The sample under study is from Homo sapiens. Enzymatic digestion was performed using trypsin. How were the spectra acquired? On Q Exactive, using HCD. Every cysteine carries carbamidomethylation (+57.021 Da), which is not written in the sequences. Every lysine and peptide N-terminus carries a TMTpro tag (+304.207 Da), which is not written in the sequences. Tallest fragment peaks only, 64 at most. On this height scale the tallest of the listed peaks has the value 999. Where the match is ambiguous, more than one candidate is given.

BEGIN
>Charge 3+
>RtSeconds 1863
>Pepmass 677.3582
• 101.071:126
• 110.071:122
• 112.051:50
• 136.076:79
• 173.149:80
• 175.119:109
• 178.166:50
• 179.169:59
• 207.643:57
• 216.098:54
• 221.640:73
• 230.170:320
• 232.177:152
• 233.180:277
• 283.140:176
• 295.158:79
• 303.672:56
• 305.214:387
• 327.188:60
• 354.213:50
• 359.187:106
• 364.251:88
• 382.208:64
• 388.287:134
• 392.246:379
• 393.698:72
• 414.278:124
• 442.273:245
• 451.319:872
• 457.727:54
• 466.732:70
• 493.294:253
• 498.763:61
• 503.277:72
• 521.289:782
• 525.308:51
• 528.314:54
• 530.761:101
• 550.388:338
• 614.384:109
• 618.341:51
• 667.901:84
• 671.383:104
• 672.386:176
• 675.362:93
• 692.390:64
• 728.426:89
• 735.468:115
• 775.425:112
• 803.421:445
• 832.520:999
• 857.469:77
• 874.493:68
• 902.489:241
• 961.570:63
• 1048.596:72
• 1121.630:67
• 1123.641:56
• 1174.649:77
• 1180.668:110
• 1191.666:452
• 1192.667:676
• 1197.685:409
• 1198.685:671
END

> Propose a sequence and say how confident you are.
HM(ox)QSQQLENYK
Reliability: 0.99

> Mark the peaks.
451.319: y1, 614.384: y2, 728.426: y3, 857.469: y4, 442.273: b1, 221.640: b1++, 295.158: b2++, 359.187: b3++, 466.732: b5++, 530.761: b6++, 525.308: b2-CH4SO, 393.698: b4-H2O++, 457.727: b5-H2O++, 414.278: a1, 101.071: imm. Q, 110.071: imm. H, 136.076: imm. Y, 305.214: intact tag
Likely co-fragmented peptide: SEPGQVK/2 at m/z 676.90, with 521.289: b2, 550.388: y2, 618.341: b3, 675.362: b4, 735.468: y4, 803.421: b5, 832.520: y5, 902.489: b6